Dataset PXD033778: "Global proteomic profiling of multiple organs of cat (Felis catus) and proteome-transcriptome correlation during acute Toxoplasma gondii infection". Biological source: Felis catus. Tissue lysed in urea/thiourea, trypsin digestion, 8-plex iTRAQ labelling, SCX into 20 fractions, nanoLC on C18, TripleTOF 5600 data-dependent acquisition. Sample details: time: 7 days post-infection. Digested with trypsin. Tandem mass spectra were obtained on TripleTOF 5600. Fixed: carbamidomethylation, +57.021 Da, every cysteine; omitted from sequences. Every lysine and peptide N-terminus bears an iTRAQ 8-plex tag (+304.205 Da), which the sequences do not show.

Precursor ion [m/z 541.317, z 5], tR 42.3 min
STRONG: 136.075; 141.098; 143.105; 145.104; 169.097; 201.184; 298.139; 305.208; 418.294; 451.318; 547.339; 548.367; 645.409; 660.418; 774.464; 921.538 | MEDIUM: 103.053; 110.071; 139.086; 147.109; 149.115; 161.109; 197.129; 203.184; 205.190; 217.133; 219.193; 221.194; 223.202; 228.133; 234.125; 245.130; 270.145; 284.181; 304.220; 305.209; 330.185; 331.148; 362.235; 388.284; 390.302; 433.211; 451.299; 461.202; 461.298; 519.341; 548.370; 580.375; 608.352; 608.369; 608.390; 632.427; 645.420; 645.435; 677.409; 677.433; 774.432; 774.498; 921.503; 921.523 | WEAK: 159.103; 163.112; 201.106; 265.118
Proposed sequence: IEINFPAEYPFKPPK (confidence 99%)
Modified residues: only the fixed ones
Chemical formula: C109[13C]21H200N27[15N]3O31
Calculated monoisotopic mass: 2701.5611 Da
Share of listed intensity explained: 42%
Cleavages seen: 8 of 14
Source protein: UBC core domain-containing protein (MRPL13, A0ABI8AF06)
Taxon: Felis catus
Neutral mass: 2701.549 Da
Annotation: y1 = 451.318; y2 = 548.370; y3 = 645.420; b1 = 418.294; b2 = 547.339; b3 = 660.418; b4 = 774.464; b5 = 921.538; a1 = 390.302; a2 = 519.341; a3 = 632.427; int(PAE) = 298.139; int(PAEY) = 461.202; immonium Y = 136.075; tag ion = 305.209